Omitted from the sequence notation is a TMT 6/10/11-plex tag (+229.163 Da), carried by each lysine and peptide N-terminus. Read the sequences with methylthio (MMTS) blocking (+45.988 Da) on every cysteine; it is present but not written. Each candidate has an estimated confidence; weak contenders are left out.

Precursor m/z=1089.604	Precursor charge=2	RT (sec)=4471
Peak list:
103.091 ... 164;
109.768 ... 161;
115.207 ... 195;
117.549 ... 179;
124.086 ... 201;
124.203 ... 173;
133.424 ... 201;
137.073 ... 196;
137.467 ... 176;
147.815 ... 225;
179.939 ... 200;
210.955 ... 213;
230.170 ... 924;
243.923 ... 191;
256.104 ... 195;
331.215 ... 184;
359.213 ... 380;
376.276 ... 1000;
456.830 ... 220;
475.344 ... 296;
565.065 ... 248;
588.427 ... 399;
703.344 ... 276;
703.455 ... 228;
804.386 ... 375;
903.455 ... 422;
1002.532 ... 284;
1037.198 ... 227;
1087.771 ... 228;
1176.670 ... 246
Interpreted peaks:
376.276  y1
475.344  y2
588.427  y3
703.455  y4
1176.670  y9
359.213  b1
703.344  b4
804.386  b5
903.455  b6
1002.532  b7
331.215  a1
230.170  cleaved tag
First choice: ENTETVVTGSLDDLVK, 99%
Molecular formula: C88[13C]8H162N20[15N]2O34; Intensity explained: 58%; Bond coverage: 9 of 15; Protein match: Superkiller complex protein 8 (SKIC8, A0A5F9C4C4); Residues: 46-61; Taxon: Oryctolagus cuniculus; Residues the ladder does not order: N2-E4, T8-D12

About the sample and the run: The origin of the sample is Oryctolagus cuniculus. Enzymatic digestion was performed using trypsin. Which instrument and fragmentation? Q Exactive and HCD.